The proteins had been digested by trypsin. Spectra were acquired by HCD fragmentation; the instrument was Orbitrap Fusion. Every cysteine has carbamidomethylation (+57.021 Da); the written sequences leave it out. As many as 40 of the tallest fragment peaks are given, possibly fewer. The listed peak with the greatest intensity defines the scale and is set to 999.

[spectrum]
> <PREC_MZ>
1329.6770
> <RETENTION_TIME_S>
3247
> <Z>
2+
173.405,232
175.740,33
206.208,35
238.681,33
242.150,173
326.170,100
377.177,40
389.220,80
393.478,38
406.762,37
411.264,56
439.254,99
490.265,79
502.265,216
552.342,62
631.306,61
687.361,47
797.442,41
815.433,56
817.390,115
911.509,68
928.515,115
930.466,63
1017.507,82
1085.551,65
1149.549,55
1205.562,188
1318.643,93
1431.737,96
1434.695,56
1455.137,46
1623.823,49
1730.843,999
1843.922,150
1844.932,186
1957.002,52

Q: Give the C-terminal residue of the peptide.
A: Arginine (R).

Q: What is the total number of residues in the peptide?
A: It contains 23 residues.

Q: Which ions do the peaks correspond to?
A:
- 242.150: b2+
- 326.170: internal PDL
- 389.220: b3+
- 439.254: internal PDLL
- 490.265: b4+
- 502.265: y4+
- 631.306: y5+
- 815.433: b7+
- 817.390: y6+
- 928.515: b8+
- 930.466: y7+
- 1017.507: y8+
- 1205.562: y10+
- 1318.643: y11+
- 1431.737: y12+
- 1623.823: b15-H2O+
- 1730.843: y15+
- 1843.922: y16+
- 1844.932: y16+ iso1
- 1957.002: y17+

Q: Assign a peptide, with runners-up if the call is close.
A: IQFTPDLLPSDIIGMSIWEPETR [near certain]